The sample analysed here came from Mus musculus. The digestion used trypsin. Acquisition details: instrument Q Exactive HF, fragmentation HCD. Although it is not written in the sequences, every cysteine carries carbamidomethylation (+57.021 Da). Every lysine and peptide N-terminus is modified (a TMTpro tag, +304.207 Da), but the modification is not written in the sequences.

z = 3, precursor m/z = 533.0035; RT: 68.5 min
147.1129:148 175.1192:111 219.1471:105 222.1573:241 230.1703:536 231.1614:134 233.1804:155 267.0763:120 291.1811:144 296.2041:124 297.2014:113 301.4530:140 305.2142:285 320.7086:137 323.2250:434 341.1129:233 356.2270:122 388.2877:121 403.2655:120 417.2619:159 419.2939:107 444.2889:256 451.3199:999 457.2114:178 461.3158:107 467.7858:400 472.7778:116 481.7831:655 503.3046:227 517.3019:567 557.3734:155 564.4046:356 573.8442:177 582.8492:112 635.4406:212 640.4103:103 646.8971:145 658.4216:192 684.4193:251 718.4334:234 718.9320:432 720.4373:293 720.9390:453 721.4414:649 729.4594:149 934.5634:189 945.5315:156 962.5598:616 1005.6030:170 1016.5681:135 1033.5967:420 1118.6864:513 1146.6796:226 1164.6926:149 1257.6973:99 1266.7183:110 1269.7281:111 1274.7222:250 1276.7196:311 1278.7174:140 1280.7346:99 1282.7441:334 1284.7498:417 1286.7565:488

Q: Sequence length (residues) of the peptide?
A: It contains 9 residues.

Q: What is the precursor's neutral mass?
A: The expression (m/z − 1.00728) × 3 evaluates to 1595.989 Da.

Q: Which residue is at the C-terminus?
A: Lysine (K).

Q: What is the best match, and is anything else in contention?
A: RITASEALK (very strong)

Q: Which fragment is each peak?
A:
| m/z | ion |
|---|---|
| 451.3199 | y1 |
| 564.4046 | y2 |
| 635.4406 | y3 |
| 461.3158 | b1 |
| 231.1614 | b1++ |
| 417.2619 | b5++ |
| 962.5598 | b6 |
| 481.7831 | b6++ |
| 1033.5967 | b7 |
| 517.3019 | b7++ |
| 1146.6796 | b8 |
| 573.8442 | b8++ |
| 557.3734 | b2-NH3 |
| 658.4216 | b3-NH3 |
| 729.4594 | b4-NH3 |
| 945.5315 | b6-NH3 |
| 472.7778 | b6-H2O++ |
| 1016.5681 | b7-NH3 |
| 934.5634 | a6 |
| 1005.6030 | a7 |
| 1118.6864 | a8 |
| 305.2142 | intact tag |

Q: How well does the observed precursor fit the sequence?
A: The expected m/z is 533.0025, making the error +1.9 ppm.

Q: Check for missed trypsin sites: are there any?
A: 1, C-terminal to R1.

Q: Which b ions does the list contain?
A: b1, b5, b6, b7 and b8.

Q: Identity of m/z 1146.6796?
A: m/z 1146.6796 represents b8, namely the first 8 residues (RITASEAL), charge 1+.